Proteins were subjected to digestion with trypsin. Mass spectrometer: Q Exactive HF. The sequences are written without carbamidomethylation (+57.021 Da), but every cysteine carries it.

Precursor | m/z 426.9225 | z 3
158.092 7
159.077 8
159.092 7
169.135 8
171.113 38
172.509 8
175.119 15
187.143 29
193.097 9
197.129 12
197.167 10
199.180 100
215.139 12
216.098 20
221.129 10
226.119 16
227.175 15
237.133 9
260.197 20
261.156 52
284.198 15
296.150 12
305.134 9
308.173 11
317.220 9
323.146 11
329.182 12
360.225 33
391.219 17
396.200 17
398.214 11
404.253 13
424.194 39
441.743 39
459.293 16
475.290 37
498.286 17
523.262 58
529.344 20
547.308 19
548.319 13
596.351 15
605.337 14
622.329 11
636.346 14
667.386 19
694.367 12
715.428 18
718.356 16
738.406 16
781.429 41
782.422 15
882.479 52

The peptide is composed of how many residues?
Length: 12 residues.

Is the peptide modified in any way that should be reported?
Modifications to report: none.

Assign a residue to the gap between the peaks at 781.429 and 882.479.
A difference of 101.050 is observed; it matches threonine (T), residue mass 101.048.

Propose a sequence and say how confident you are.
GIILTNAHVVNK [confident]

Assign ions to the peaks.
261.156  y2
360.225  y3
459.293  y4
596.351  y5
667.386  y6
781.429  y7
391.219  y7++
882.479  y8
441.743  y8++
498.286  y9++
171.113  b2
284.198  b3
308.173  int AHV
323.146  int NAH
329.182  int LTN
424.194  int TNAH

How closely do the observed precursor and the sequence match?
From the calculated m/z, 426.9225, an error of +0.1 ppm follows.

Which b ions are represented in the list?
b2 and b3.

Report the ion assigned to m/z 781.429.
Ion: y7. m/z: 781.429. Corresponds to the last 7 residues (NAHVVNK), charge 1+.